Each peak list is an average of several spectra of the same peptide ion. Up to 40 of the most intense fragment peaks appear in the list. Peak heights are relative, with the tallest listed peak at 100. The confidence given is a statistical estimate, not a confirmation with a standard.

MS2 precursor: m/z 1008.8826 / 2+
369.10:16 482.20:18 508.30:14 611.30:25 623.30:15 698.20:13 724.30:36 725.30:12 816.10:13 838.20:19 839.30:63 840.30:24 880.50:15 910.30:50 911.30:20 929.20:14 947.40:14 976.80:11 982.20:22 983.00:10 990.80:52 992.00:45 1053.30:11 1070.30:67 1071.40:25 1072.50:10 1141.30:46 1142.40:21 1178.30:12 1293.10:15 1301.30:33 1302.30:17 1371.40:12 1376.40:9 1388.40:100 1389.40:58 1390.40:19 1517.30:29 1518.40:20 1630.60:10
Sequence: EQELESC(cam)AC(cam)ADTDNSC(cam)K [confident]
Theoretical neutral mass: 2015.7507 Da
Share of listed intensity explained: 80%
Cleavages seen: 12 of 16
From protein: Disintegrin and metalloproteinase domain-containing protein 17 (Adam17, Q9Z1K9)
Species: Rattus norvegicus
Peak labels:
369.10,b3-18
482.20,b4-18
508.30,y4
611.30,b5-18
623.30,y5
698.20,b6-18
724.30,y6
725.30,y6 13C
816.10,y14^2
839.30,y7
840.30,y7 13C
880.50,y15^2
910.30,y8
911.30,y8 13C
929.20,b8-18
947.40,b8
1053.30,y9-17
1070.30,y9
1071.40,y9 13C
1141.30,y10
1142.40,y10 13C
1178.30,b10
1301.30,y11
1302.30,y11 13C
1371.40,y12-17
1376.40,b12-18
1388.40,y12
1389.40,y12 13C
1517.30,y13
1518.40,y13 13C
1630.60,y14

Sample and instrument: This sample is of Rattus norvegicus origin. The technique used to fragment the peptides was CID. The fragment scans are low resolution (about ±0.5 m/z).